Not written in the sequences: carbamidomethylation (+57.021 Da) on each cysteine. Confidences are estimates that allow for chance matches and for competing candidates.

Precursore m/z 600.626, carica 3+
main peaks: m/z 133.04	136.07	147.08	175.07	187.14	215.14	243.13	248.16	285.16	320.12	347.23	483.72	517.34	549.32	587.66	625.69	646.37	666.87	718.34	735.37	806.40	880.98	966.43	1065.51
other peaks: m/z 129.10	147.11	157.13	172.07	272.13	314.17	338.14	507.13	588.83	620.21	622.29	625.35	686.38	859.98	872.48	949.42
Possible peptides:
#1 SSYLGNLVCCEGIVTK, high
Protein's organism: Caenorhabditis elegans; Order not fixed by the main ion series: L4-N6, G12-I13
Ions assigned: 966.43: y8 | 136.07: imm. Y | 806.40: y7 | 133.04: imm. C(cam) | 320.12: b3-18 | 735.37: b7 | 285.16: int LGN | 248.16: y2 | 517.34: y5 | 347.23: y3 | 483.72: y8(2+) | 175.07: b2 | 646.37: y6 | 147.08: a2 | 1065.51: y9 | 718.34: b7-17 | 129.10: y1-18 | 147.11: y1 | 622.29: b6 | 949.42: y8-17 | 338.14: b3 | 172.07: int GN

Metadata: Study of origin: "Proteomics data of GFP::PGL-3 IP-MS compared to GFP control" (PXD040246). The sample was prepared from Caenorhabditis elegans. Recorded for this sample: material: embryos; treatment: heat stress (26 °C); extract: GFP-Trap immunoprecipitation. Proteins were digested with trypsin. The measurements used Orbitrap Exploris 480 as the mass spectrometer and HCD for fragmentation.